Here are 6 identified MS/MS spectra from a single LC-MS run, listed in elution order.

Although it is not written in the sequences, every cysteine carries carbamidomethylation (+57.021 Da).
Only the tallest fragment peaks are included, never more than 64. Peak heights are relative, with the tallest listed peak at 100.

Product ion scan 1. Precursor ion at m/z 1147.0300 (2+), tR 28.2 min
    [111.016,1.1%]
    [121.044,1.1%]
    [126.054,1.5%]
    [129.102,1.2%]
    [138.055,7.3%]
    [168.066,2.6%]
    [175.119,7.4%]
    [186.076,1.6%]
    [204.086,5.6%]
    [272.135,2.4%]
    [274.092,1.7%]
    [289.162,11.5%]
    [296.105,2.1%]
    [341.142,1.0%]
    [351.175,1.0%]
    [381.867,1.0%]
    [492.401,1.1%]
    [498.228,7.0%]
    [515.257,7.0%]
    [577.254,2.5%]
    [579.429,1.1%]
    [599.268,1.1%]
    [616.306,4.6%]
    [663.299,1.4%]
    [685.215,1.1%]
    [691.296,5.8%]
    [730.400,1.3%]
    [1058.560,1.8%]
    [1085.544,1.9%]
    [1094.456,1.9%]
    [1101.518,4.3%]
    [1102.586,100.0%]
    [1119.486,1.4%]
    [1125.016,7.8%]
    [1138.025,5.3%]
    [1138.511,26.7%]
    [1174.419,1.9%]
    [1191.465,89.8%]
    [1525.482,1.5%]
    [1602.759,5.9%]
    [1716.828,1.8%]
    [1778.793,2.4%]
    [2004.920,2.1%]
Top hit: CYPRNPCQDPYILTPENR 90%
Protein match: EGF-containing fibulin-like extracellular matrix protein 1 (EFEMP1, Q12805)
Assigned peaks:
  175.119 y1 +R
  289.162 y2 +N
  515.257 y4 +PE
  616.306 y5 +T
  1102.586 y9
  1602.759 y13
  577.254 b4
  691.296 b5 +N
  1191.465 b9
  1778.793 b14
  272.135 y2-NH3
  498.228 y4-NH3
  296.105 a2
  663.299 a5
  1138.025 parent-H2O(2+)
  1138.511 parent-NH3(2+)

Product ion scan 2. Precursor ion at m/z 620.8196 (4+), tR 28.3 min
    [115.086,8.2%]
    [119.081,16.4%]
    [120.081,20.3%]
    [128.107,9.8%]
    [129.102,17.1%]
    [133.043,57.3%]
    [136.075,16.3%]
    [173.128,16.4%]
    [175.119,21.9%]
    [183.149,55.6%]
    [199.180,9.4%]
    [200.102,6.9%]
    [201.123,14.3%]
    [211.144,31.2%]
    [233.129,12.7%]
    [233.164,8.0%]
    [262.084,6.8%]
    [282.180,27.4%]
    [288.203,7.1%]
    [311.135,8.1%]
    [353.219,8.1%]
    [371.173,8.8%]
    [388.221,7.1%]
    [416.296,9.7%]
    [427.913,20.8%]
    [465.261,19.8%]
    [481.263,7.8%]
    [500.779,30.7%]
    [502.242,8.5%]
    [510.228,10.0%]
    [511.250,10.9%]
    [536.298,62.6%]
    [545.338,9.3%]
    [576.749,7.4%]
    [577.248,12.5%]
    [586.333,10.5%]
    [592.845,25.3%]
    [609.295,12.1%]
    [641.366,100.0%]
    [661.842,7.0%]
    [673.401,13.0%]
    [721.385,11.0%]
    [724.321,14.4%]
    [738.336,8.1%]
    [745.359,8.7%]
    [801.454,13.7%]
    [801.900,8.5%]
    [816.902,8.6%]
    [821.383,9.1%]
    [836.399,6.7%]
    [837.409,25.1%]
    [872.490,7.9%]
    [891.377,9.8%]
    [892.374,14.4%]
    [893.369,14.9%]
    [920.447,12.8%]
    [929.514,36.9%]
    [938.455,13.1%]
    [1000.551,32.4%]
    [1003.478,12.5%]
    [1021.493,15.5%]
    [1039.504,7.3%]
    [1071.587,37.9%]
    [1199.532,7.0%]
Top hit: VTGDHVDLTTCPLAAGAQQEKLR 99%
Protein match: Cystatin-M (CST6, Q15828)
Assigned peaks:
  175.119 y1 +R
  288.203 y2 +L
  416.296 y3 +K
  545.338 y4 +E
  673.401 y5 +Q
  801.454 y6 +Q
  872.490 y7 +A
  929.514 y8 +G
  465.261 y8(2+)
  1000.551 y9 +A
  500.779 y9(2+)
  1071.587 y10 +A
  536.298 y10(2+)
  592.845 y11(2+) +L
  641.366 y12(2+) +P
  427.913 y12(3+)
  721.385 y13(2+) +C
  201.123 b2 +VT
  510.228 b5 +GDH
  609.295 b6 +V
  724.321 b7 +D
  837.409 b8 +L
  938.455 b9 +T
  1039.504 b10 +T
  1199.532 b11 +C
  920.447 b9-H2O
  1021.493 b10-H2O
  511.250 b10-H2O(2+)
  173.128 a2
  183.149 internal-PL-CO
  200.102 internal-AQ
  211.144 internal-PL
  262.084 internal-TC
  282.180 internal-PLA
  353.219 internal-PLAA
  371.173 internal-CPL
  133.043 immonium C(cam)

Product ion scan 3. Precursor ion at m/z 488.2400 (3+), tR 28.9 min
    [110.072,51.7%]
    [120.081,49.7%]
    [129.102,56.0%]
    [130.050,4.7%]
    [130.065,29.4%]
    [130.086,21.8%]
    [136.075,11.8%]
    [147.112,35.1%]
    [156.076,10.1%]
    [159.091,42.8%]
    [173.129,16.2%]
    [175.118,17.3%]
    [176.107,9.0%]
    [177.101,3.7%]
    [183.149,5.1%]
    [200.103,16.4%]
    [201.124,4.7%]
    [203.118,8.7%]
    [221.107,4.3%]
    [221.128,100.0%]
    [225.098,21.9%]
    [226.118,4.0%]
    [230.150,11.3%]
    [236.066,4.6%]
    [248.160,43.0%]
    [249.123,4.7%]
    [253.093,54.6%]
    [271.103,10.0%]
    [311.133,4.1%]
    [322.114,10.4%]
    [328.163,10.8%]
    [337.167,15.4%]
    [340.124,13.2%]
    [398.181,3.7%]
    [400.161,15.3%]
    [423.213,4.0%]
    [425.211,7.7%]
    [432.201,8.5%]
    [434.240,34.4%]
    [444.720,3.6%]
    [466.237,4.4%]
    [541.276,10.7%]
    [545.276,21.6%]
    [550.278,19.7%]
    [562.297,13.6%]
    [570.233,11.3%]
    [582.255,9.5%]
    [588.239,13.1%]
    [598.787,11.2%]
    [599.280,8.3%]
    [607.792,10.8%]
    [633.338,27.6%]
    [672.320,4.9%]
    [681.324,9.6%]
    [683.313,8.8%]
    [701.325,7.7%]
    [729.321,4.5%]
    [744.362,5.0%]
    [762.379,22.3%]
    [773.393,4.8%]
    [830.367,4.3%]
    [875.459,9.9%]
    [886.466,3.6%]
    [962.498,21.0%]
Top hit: TFDHSLEAQWTK 90%
Protein match: Procathepsin L (CTSL, P07711)
Assigned peaks:
  147.112 y1 +K
  248.160 y2 +T
  434.240 y3 +W
  562.297 y4 +Q
  633.338 y5 +A
  762.379 y6 +E
  875.459 y7 +L
  962.498 y8 +S
  550.278 y9(2+) +H
  607.792 y10(2+) +D
  681.324 y11(2+) +F
  249.123 b2 +TF
  588.239 b5 +DHS
  701.325 b6 +L
  830.367 b7 +E
  129.102 y1-H2O
  130.086 y1-NH3
  230.150 y2-H2O
  545.276 y4-NH3
  744.362 y6-H2O
  541.276 y9-H2O(2+)
  598.787 y10-H2O(2+)
  672.320 y11-H2O(2+)
  570.233 b5-H2O
  683.313 b6-H2O
  221.128 a2
  173.129 internal-SL-CO
  200.103 internal-AQ
  201.124 internal-SL
  225.098 internal-HS
  253.093 internal-DH
  322.114 internal-DHS-H2O
  340.124 internal-DHS
  400.161 internal-FDH
  110.072 immonium H
  120.081 immonium F
  159.091 immonium W

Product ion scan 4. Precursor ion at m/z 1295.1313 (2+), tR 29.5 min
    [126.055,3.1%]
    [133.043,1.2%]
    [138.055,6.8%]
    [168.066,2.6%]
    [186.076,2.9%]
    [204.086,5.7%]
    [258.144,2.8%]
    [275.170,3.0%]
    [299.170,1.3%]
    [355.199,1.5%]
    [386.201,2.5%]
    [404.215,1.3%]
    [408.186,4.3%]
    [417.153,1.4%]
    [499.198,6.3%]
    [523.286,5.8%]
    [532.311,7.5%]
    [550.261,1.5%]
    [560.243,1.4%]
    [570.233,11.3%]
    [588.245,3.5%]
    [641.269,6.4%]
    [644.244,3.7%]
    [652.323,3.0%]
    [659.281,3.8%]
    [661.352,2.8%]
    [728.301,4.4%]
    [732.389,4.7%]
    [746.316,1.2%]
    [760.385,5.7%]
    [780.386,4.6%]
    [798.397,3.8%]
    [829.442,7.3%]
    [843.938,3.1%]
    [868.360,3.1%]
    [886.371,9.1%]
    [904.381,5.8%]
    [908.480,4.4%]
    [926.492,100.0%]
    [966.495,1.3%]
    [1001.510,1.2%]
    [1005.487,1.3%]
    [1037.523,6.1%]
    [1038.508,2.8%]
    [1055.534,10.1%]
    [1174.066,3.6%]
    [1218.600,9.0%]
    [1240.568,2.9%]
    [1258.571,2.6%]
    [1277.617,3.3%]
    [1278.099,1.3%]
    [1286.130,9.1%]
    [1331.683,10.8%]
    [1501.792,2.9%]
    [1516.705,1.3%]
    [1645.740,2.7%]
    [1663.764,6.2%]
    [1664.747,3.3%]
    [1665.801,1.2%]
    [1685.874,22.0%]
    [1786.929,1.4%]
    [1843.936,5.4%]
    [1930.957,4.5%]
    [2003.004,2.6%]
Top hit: ELGCGAASGTPSGILYEPPAEKEQK 99%
Protein match: CD5 antigen-like (CD5L, O43866)
Assigned peaks:
  275.170 y2 +QK
  404.215 y3 +E
  532.311 y4 +K
  661.352 y5 +E
  732.389 y6 +A
  829.442 y7 +P
  926.492 y8 +P
  1055.534 y9 +E
  1218.600 y10 +Y
  1331.683 y11 +L
  1501.792 y13 +GI
  1685.874 y15 +PS
  1786.929 y16 +T
  1843.936 y17 +G
  1930.957 y18 +S
  1001.510 y19(2+) +A
  1174.066 y23(2+)
  588.245 b6
  659.281 b7 +A
  746.316 b8 +S
  904.381 b10 +GT
  1258.571 b14
  1663.764 b17 +LYE
  258.144 y2-NH3
  386.201 y3-H2O
  908.480 y8-H2O
  1037.523 y9-H2O
  1038.508 y9-NH3
  499.198 b5-H2O
  570.233 b6-H2O
  641.269 b7-H2O
  728.301 b8-H2O
  886.371 b10-H2O
  1240.568 b14-H2O
  1516.705 b16-H2O
  1645.740 b17-H2O
  1286.130 parent-H2O(2+)
  355.199 internal-PSGI
  523.286 internal-PPAEK
  133.043 immonium C(cam)

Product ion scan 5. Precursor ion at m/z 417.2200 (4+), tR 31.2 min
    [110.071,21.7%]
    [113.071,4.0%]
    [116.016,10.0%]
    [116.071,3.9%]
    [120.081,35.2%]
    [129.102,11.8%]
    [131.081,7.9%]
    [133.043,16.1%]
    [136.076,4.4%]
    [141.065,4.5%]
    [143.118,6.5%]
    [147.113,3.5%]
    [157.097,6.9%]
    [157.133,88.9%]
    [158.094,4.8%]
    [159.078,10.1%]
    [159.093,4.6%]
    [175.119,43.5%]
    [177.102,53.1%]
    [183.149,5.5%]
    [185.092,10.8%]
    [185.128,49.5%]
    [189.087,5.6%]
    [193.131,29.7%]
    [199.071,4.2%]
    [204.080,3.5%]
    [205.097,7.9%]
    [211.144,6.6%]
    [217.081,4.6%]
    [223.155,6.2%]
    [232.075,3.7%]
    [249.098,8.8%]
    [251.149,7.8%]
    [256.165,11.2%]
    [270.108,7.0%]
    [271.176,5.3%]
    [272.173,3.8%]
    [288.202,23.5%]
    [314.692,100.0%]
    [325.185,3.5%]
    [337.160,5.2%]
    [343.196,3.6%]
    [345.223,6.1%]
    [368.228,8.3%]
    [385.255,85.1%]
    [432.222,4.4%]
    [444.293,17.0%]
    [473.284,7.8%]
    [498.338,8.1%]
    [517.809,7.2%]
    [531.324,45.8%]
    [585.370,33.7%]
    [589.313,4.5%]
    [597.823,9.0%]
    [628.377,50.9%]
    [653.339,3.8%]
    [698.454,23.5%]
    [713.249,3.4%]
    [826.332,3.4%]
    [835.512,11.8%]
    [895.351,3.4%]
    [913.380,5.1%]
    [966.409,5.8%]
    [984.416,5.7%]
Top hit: ALASECAQHLSLPLR 90%
Protein match: Peptidoglycan recognition protein 1 (PGLYRP1, O75594)
Assigned peaks:
  175.119 y1 +R
  288.202 y2 +L
  385.255 y3 +P
  193.131 y3(2+)
  498.338 y4 +L
  585.370 y5 +S
  698.454 y6 +L
  835.512 y7 +H
  517.809 y9(2+) +AQ
  597.823 y10(2+) +C
  185.128 b2 +AL
  256.165 b3 +A
  343.196 b4 +S
  158.094 y1-NH3
  271.176 y2-NH3
  368.228 y3-NH3
  473.284 y8-H2O(2+)
  589.313 y10-NH3(2+)
  653.339 y11-H2O(2+)
  325.185 b4-H2O
  157.133 a2
  131.081 internal-AS-CO
  141.065 internal-AS-H2O
  159.078 internal-AS
  183.149 internal-LP-CO
  189.087 internal-SE-CO
  199.071 internal-SE-H2O
  204.080 internal-CA-CO
  211.144 internal-LP
  217.081 internal-SE
  223.155 internal-HL-CO
  232.075 internal-CA
  251.149 internal-HL
  337.160 internal-AQH
  110.071 immonium H
  133.043 immonium C(cam)

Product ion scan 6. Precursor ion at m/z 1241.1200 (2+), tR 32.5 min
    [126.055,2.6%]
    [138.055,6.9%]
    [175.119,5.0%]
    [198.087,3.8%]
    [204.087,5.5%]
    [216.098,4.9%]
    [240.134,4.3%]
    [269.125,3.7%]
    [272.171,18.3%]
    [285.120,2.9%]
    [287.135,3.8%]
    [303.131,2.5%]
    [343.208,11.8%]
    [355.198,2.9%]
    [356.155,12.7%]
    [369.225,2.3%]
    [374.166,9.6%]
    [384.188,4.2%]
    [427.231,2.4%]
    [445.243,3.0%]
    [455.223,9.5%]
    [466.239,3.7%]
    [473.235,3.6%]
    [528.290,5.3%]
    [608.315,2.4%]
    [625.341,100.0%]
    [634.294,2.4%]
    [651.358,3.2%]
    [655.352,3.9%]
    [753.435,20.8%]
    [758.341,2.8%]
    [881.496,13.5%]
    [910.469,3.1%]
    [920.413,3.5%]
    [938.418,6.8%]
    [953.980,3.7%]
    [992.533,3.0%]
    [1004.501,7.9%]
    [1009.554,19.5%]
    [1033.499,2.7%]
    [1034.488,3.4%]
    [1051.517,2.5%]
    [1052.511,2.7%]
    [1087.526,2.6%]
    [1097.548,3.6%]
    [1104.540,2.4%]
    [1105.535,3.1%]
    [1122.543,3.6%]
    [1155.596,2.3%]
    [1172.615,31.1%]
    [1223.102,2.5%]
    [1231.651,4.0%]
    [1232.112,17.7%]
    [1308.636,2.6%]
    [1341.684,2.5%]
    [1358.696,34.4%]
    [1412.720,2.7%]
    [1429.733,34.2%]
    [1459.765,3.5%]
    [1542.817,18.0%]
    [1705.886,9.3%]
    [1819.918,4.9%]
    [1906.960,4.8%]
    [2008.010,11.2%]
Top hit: (ac)-ASQSVSSSYLAWYQQKPGQAPR 90%
Protein match: Immunoglobulin kappa variable 3-20 (IGKV3-20, P01619)
Assigned peaks:
  175.119 y1 +R
  272.171 y2 +P
  343.208 y3 +A
  528.290 y5 +GQ
  625.341 y6 +P
  753.435 y7 +K
  881.496 y8 +Q
  1009.554 y9 +Q
  1172.615 y10 +Y
  1358.696 y11 +W
  1429.733 y12 +A
  1542.817 y13 +L
  1705.886 y14 +Y
  1105.535 b20(2+)
  608.315 y6-NH3
  992.533 y9-NH3
  1155.596 y10-NH3
  1034.488 b10-H2O
  1232.112 parent-H2O(2+)
  198.087 internal-SQ-H2O
  216.098 internal-SQ
  285.120 internal-SQS-H2O
  303.131 internal-SQS

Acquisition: Species sampled: Homo sapiens. Urine ultrafiltration separating proteins (retentate, digested) from endogenous peptides (filtrate); each fractionated into pooled fractions (3-5, 6, 7-9); LC-MS/MS on Q Exactive, duplicate injections. Conditions of this sample: material: urine; clinical group: healthy; extract: protein fraction (ultrafiltration retentate, digested); fraction: fraction 6; method: LC-MS/MS, Q Exactive. Fragmentation method: HCD.